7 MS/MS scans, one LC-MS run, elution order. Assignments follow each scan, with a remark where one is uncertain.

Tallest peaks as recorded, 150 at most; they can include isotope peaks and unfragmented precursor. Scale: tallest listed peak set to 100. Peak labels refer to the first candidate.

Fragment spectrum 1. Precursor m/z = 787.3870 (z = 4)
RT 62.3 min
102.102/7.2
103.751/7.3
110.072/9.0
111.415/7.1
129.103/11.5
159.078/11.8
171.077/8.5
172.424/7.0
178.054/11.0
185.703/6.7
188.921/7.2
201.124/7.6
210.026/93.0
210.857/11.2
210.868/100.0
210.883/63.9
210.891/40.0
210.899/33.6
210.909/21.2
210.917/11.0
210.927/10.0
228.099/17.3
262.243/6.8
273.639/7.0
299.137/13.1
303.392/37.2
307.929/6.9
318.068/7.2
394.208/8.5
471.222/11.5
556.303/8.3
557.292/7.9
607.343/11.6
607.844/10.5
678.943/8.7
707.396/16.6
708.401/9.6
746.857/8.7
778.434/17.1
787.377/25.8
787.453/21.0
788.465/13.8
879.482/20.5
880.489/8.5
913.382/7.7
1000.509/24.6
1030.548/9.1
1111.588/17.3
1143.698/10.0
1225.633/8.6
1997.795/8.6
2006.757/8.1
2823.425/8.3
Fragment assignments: 129.103 y1-H2O, 159.078 b2, 201.124 y2-NH3, 228.099 b3-H2O, 299.137 b4-H2O, 471.222 b6-H2O, 707.396 y7, 708.401 y7+i, 778.434 y8, 879.482 y9, 880.489 y9+i, 1225.633 y13
Interpretation: ASSAATATASSEKGQNASATAGSTSATASTTSLAK as its M+1 isotope, probability 0.55; alternatively another sequence or form, probability 0.45

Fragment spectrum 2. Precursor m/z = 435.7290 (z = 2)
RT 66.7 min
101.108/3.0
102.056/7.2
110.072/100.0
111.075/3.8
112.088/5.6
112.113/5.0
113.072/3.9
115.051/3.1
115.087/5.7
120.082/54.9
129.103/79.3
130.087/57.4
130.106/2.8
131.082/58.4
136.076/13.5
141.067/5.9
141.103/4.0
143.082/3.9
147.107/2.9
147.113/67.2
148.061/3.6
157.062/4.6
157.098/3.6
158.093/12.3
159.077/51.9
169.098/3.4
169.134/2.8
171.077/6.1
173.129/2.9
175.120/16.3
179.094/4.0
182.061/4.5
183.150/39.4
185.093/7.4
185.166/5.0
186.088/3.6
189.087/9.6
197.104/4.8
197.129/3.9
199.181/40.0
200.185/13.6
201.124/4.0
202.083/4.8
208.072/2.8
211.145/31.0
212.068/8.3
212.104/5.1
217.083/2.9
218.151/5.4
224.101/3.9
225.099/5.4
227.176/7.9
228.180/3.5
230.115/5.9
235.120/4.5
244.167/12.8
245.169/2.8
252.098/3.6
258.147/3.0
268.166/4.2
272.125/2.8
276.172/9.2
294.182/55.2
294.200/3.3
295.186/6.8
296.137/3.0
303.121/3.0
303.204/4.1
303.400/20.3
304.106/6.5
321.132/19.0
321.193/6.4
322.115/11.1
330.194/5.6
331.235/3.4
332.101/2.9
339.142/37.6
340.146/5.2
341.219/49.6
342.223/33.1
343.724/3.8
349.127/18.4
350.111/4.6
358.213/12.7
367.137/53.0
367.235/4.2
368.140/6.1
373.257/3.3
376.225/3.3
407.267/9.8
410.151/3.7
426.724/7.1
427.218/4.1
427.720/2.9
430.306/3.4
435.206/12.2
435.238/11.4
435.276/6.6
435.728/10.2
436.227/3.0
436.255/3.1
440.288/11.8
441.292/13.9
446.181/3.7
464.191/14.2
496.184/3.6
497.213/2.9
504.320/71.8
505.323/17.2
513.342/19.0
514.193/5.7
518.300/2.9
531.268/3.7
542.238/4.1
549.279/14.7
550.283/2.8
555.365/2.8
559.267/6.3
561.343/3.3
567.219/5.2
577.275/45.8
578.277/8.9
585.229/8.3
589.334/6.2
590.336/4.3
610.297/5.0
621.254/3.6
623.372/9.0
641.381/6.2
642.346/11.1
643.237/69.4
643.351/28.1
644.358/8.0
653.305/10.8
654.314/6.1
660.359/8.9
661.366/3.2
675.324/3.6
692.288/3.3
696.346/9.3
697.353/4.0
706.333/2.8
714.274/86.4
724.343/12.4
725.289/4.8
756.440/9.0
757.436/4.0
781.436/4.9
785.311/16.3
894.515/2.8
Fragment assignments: 101.108 K immonium, 110.072 H immonium, 111.075 H immonium+i, 115.051 a1, 120.082 F immonium, 129.103 y1-H2O, 130.087 y1-NH3, 130.106 y1-H2O+i, 147.113 y1, 202.083 a2, 212.068 b2-H2O, 276.172 y2-H2O, 294.182 y2, 295.186 y2+i, 321.193 y5²⁺, 339.142 a3, 340.146 a3+i, 349.127 b3-H2O, 350.111 b3-NH3, 358.213 int PLF, 367.137 b3, 368.140 b3+i, 407.267 y3, 426.724 precursor-H2O²⁺, 427.218 precursor-NH3²⁺, 427.720 precursor-NH3²⁺+i, 435.238 int SHPL, 435.728 precursor²⁺, 436.227 precursor²⁺+i, 446.181 b4-H2O, 464.191 b4, 504.320 y4, 505.323 y4+i, 549.279 a5, 550.283 a5+i, 559.267 b5-H2O, 577.275 b5, 578.277 b5+i, 641.381 y5, 696.346 a6, 697.353 a6+i, 706.333 b6-H2O, 724.343 b6
Interpretation: [Formyl]-NSHPLFK, probability 0.80; alternatively NS[Formyl]HPLFK, probability 0.10
These differ only in where the modification sits.

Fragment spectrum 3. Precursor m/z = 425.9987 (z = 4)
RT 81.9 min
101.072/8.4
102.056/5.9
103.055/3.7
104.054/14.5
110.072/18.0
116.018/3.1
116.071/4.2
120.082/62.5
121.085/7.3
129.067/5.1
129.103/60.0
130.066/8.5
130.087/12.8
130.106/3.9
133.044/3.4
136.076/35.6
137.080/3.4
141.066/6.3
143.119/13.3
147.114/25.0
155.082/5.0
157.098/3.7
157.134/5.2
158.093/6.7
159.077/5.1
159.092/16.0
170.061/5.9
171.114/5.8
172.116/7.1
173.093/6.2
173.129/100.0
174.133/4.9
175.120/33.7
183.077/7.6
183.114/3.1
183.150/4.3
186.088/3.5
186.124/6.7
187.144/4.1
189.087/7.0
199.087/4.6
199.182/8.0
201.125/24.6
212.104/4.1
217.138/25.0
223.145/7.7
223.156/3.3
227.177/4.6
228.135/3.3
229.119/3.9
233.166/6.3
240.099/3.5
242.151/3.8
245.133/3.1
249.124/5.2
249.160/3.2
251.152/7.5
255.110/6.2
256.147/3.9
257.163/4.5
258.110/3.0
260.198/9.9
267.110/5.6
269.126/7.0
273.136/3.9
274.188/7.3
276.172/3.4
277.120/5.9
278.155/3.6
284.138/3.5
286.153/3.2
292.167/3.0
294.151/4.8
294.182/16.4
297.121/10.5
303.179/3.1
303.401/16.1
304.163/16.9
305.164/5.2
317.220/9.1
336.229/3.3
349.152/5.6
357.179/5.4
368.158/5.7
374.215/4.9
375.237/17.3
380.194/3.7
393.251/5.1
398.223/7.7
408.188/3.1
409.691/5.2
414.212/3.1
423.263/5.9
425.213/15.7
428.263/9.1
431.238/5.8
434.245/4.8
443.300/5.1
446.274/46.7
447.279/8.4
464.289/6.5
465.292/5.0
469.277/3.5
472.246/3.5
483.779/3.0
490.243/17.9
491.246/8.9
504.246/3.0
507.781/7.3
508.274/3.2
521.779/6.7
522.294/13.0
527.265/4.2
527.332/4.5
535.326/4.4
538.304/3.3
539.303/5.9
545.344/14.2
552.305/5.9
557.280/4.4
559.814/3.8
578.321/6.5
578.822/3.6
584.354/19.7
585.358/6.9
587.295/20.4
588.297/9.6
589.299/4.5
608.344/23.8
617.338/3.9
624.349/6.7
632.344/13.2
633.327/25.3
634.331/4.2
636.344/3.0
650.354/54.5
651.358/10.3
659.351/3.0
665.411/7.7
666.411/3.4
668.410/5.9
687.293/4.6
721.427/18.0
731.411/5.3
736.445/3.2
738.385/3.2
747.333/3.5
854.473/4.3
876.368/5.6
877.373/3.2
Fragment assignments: 104.054 M immonium, 158.093 y1-NH3, 175.120 y1, 189.087 b2, 257.163 y2-NH3, 274.188 y2, 375.237 y3, 428.263 y4-H2O, 446.274 y4, 447.279 y4+i, 472.246 b9²⁺, 521.779 b10²⁺, 527.332 y5-H2O, 545.344 y5, 578.321 b11²⁺, 578.822 b11²⁺+i
Interpretation: TSGRKPNAMVLVATVR as its M+1 isotope, probability 0.90
Bonds covered: 8 of 15

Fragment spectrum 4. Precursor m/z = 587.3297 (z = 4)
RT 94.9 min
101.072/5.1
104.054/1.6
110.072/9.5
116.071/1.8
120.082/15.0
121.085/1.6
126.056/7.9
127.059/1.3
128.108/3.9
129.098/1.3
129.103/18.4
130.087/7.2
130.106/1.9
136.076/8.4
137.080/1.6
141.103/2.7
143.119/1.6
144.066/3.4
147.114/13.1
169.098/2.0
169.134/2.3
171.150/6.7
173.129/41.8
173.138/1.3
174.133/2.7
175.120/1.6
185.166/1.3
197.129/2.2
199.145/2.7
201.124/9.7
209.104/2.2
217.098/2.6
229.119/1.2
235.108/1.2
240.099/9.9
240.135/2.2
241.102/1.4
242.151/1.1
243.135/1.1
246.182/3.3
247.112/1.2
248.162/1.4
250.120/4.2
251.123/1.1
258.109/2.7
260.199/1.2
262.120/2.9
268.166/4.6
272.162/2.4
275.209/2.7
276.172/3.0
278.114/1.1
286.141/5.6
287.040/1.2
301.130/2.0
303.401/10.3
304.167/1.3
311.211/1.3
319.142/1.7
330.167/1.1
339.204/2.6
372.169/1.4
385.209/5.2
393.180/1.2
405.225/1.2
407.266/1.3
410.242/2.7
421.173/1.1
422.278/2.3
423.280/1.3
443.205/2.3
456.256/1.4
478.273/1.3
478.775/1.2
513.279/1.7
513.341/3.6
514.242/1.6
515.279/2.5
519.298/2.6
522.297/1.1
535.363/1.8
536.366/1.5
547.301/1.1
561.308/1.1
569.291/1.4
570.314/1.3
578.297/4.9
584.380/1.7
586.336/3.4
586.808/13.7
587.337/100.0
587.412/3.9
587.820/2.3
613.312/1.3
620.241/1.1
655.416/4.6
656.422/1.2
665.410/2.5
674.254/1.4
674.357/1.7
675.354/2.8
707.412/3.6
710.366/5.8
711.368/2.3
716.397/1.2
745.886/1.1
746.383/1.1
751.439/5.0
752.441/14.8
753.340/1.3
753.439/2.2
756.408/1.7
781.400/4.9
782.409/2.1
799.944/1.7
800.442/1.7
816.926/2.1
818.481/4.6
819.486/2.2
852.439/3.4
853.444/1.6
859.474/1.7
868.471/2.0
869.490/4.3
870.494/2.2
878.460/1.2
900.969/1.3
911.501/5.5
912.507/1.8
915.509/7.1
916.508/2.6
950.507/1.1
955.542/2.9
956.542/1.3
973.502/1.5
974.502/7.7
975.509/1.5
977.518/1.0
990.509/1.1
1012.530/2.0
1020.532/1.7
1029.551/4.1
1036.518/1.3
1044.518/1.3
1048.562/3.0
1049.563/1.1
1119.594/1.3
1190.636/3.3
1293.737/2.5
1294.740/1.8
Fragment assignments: 110.072 H immonium, 129.103 y1-H2O, 130.087 y1-NH3, 130.106 y1-H2O+i, 136.076 Y immonium, 137.080 Y immonium+i, 147.114 y1, 173.129 y3²⁺, 201.124 b2, 240.135 int AAP, 242.151 int VAA, 246.182 y2, 268.166 int APV, 272.162 b3, 339.204 int VAAP, 372.169 int AHY, 405.225 int PVAH, 443.205 int AHYA, 478.273 y9²⁺, 478.775 y9²⁺+i, 513.341 y5, 584.380 y6, 655.416 y7, 656.422 y7+i, 799.944 y16²⁺, 800.442 y16²⁺+i, 818.481 y8, 819.486 y8+i, 868.471 y17²⁺, 955.542 y9, 956.542 y9+i, 1293.737 y13, 1294.740 y13+i
Interpretation: TVAAPVAHYAAPAVAHYAAPAVVK as its M+1 isotope, probability 0.99
Bonds covered: 13 of 23

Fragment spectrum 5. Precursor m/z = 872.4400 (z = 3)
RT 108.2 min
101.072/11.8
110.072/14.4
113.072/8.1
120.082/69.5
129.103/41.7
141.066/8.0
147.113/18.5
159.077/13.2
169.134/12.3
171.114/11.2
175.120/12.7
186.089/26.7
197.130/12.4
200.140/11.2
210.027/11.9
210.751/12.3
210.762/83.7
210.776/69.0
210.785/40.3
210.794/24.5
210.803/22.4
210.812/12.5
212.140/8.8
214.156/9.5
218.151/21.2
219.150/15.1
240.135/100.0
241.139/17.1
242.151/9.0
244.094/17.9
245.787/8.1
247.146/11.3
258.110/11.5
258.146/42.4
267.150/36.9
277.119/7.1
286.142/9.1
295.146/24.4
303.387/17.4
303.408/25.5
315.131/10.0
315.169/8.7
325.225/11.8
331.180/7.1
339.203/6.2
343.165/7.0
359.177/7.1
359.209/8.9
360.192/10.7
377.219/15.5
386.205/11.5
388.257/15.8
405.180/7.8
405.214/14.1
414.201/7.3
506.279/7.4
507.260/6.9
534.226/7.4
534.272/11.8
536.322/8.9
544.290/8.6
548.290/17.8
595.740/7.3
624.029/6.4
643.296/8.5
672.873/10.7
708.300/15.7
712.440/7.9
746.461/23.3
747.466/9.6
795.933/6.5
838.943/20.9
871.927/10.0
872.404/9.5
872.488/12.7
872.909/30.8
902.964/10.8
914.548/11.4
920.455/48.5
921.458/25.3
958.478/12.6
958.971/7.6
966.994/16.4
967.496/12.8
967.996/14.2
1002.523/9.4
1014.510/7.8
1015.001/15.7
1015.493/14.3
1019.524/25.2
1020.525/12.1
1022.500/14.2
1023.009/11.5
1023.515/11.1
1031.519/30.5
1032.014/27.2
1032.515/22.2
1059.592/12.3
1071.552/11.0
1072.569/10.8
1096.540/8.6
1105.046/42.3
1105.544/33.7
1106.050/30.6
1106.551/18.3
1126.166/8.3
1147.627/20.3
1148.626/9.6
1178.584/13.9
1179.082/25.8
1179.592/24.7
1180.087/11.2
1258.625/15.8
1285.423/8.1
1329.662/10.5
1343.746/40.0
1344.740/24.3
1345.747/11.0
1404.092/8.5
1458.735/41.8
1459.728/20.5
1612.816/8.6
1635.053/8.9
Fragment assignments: 101.072 Q immonium, 120.082 F immonium, 129.103 y1-H2O, 141.066 b2-H2O, 147.113 y1, 159.077 b2, 200.140 y2-H2O, 218.151 y2, 240.135 b3-H2O, 241.139 b3-H2O+i, 242.151 int GLA, 258.146 b3, 286.142 int GEV, 325.225 int PVK, 343.165 int SGTP, 377.219 a4, 388.257 y4, 405.180 int FEQ, 405.214 b4, 534.272 b5-H2O, 548.290 y5, 902.964 y18²⁺, 920.455 y9, 921.458 y9+i, 958.478 y19-NH3²⁺, 958.971 y19-NH3²⁺+i, 966.994 y19²⁺, 967.496 y19²⁺+i, 967.996 y19²⁺+2i, 1019.524 y10, 1020.525 y10+i, 1022.500 y20-H2O²⁺, 1023.009 y20-H2O²⁺+i, 1023.515 y20-H2O²⁺+2i, 1031.519 y20²⁺, 1032.014 y20²⁺+i, 1032.515 y20²⁺+2i, 1096.540 y21-NH3²⁺, 1105.046 y21²⁺, 1105.544 y21²⁺+i, 1106.050 y21²⁺+2i, 1106.551 y21²⁺+3i, 1147.627 y11, 1148.626 y11+i, 1178.584 y22²⁺, 1179.082 y22²⁺+i, 1179.592 y22²⁺+2i, 1180.087 y22²⁺+3i, 1343.746 y13, 1344.740 y13+i, 1345.747 y13+2i
Interpretation: GTVFFEQESSGTPVKVSGEVC[Carbamidomethyl]GLAK as its M+2 isotope, probability 0.99
Bonds covered: 14 of 24

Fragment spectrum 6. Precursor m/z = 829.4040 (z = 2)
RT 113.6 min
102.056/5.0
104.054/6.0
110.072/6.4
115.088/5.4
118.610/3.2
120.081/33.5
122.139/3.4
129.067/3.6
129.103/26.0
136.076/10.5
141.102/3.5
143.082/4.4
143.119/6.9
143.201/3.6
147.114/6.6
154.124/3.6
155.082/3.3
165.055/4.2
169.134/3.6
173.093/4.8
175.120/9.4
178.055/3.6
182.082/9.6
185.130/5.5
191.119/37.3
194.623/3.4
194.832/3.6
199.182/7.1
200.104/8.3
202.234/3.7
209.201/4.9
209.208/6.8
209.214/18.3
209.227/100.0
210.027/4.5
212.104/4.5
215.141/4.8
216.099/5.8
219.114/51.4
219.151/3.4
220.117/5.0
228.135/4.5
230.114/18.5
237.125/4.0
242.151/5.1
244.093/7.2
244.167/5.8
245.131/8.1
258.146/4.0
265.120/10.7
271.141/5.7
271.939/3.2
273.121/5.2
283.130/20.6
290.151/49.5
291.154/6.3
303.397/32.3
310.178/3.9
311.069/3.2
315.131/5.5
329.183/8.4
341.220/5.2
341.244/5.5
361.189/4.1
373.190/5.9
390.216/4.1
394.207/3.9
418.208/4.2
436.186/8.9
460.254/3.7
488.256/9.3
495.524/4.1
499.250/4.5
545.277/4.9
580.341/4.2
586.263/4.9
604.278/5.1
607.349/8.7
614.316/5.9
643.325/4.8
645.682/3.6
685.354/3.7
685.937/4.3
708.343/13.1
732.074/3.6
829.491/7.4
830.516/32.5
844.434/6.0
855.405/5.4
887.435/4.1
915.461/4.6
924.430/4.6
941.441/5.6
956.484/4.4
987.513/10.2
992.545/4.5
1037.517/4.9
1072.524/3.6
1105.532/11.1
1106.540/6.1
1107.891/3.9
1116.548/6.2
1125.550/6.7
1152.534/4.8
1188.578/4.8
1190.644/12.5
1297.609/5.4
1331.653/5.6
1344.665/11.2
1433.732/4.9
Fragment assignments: 102.056 E immonium, 104.054 M immonium, 120.081 F immonium, 136.076 Y immonium, 182.082 y1, 191.119 a2, 200.104 int AAG, 219.114 b2, 220.117 b2+i, 244.093 int GAD, 265.120 y2-H2O, 271.141 int VGN, 273.121 int GNT, 283.130 y2, 290.151 b3, 291.154 b3+i, 315.131 int AGAD, 361.189 b4, 390.216 a5, 418.208 b5, 436.186 y4-H2O, 488.256 int KEMV, 586.263 b7-H2O, 604.278 b7, 924.430 y8-NH3, 941.441 y8, 956.484 b10-H2O, 1105.532 b11, 1106.540 b11+i, 1152.534 y10-NH3, 1297.609 y12
Interpretation: AFAAGADIKEMVGNTY, probability 0.99
Bonds covered: 9 of 15

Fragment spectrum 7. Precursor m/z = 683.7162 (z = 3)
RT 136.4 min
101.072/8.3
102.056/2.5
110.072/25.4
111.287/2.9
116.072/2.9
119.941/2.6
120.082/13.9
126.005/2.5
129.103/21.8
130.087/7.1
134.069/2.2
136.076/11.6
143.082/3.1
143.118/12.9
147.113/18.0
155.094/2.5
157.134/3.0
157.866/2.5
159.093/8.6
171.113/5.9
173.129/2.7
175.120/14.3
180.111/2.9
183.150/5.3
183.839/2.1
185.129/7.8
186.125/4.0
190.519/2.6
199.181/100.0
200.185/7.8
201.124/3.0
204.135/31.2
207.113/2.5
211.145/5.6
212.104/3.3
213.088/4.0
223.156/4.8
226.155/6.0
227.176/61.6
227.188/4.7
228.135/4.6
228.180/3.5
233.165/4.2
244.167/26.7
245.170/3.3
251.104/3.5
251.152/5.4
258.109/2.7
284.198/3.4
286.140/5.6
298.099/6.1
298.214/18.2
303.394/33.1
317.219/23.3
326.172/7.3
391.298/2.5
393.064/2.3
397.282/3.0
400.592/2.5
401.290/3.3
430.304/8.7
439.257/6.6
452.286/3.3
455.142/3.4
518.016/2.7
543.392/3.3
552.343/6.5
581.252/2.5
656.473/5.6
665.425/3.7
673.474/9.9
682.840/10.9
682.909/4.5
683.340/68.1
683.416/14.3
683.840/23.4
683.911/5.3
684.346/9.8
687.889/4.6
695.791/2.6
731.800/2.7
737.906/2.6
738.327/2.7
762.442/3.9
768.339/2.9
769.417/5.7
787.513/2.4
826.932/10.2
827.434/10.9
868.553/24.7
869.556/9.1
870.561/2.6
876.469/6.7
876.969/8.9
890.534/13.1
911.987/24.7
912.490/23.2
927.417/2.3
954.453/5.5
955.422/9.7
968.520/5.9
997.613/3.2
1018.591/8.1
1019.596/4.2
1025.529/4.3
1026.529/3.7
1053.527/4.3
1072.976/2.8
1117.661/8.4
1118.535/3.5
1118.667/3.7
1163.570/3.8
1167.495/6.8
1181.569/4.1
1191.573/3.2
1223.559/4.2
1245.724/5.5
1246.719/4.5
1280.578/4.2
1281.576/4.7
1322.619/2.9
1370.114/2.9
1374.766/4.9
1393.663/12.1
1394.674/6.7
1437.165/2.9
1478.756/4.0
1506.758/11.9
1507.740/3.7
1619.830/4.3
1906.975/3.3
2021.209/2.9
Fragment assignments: 101.072 Q immonium, 102.056 E immonium, 129.103 y1-H2O, 130.087 y1-NH3, 136.076 Y immonium, 143.118 int AV-CO, 147.113 y1, 157.134 int LA-CO, 171.113 int AV, 185.129 int LA, 186.125 y2-H2O, 199.181 a2, 200.185 a2+i, 204.135 y2, 227.176 b2, 228.135 int QV, 228.180 b2+i, 258.109 int EQ, 284.198 int LAV, 286.140 int AVD, 298.214 b3, 317.219 y3, 397.282 b4, 430.304 y4, 543.392 y5, 656.473 y6, 687.889 y12²⁺, 769.417 y13²⁺, 826.932 y14²⁺, 827.434 y14²⁺+i, 876.469 y15²⁺, 876.969 y15²⁺+i, 890.534 y8, 911.987 y16²⁺, 912.490 y16²⁺+i, 968.520 y17²⁺, 1018.591 y9, 1019.596 y9+i, 1117.661 y10, 1118.667 y10+i, 1245.724 y11, 1246.719 y11+i, 1374.766 y12, 1393.663 b12, 1394.674 b12+i, 1478.756 a13, 1506.758 b13, 1619.830 b14
Interpretation: LLAVDYEQVQPDILILGK with a sodium ion in place of a proton (+21.982 Da) (unlocalised), probability 0.90

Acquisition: Source species: Drosophila melanogaster. The digestion used trypsin. The method of fragmentation was HCD.